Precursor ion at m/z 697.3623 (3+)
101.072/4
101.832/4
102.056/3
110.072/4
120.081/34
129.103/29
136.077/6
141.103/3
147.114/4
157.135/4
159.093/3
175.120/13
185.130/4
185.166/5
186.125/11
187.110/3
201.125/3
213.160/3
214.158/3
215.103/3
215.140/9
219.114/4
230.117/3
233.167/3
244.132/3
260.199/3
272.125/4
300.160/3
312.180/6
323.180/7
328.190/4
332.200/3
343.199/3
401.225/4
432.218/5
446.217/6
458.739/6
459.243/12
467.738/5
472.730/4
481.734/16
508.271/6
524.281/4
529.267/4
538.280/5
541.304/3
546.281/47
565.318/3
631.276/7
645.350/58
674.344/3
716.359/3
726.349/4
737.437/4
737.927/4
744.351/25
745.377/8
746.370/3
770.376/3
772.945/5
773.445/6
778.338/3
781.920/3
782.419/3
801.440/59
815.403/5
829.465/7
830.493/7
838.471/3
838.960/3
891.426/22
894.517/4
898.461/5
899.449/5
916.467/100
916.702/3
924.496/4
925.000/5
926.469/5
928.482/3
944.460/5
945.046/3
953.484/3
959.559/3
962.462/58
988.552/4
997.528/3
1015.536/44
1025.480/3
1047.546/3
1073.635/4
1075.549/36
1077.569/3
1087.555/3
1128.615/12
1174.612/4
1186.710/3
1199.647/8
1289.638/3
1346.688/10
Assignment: GKGGDDTLFALVDGVVSFHR - 99%
Modified residues: none | Formula: C93H144N26O29 | Theoretical neutral mass: 2089.0593 Da | Share of listed intensity explained: 76% | Protein match: Large ribosomal subunit protein bL27 (rpmA, A0A1M6FIC6) | Neutral mass: 2089.065 Da | Peptide ends: one end was not made by the enzyme | Residues the ladder does not order: G1-K2, G3-T7, G14-V15
Fragment annotation: immonium H 110.072, immonium F 120.081, AL-28 internal 157.135, y1 175.120, AL internal 185.130, LV-28 internal 185.166, b2 186.125, VS internal 187.110, LV internal 213.160, VD internal 215.103, TL internal 215.140, FA internal 219.114, VDG internal 272.125, y2 312.180, y5(2+) 323.180, LVD internal 328.190, LFA internal 332.200, GVVS internal 343.199, y7(2+) 401.225, b9(2+) 446.217, y8(2+) 458.739, y3 459.243, b10-18(2+) 472.730, b10(2+) 481.734, y9(2+) 508.271, b11-18(2+) 529.267, b11(2+) 538.280, y4 546.281, b7 631.276, y5 645.350, a8 716.359, b8-18 726.349, b8 744.351, y7 801.440, b9 891.426, y8-18 898.461, y8-17 899.449, y8 916.467, b10-18 944.460, b10 962.462, y9-18 997.528, y9 1015.536, a11 1047.546, b11 1075.549, y10 1128.615, b12 1174.612, y11 1199.647, b13 1289.638

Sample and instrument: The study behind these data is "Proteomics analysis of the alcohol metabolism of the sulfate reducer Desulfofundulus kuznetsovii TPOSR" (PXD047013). In terms of species, the sample is from Desulfofundulus sp. TPOSR. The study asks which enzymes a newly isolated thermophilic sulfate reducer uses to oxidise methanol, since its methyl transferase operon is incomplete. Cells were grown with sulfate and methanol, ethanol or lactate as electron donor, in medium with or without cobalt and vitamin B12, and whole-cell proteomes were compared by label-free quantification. The sample: strain: TPOSR (DSM 110707); genome: GCF_011393055.1; material: cells; treatment: lactate (20 mM) as electron donor; time: mid-exponential phase. Proteins were subjected to digestion with trypsin. Tandem mass spectra were obtained on Orbitrap Exploris 480 by means of HCD fragmentation.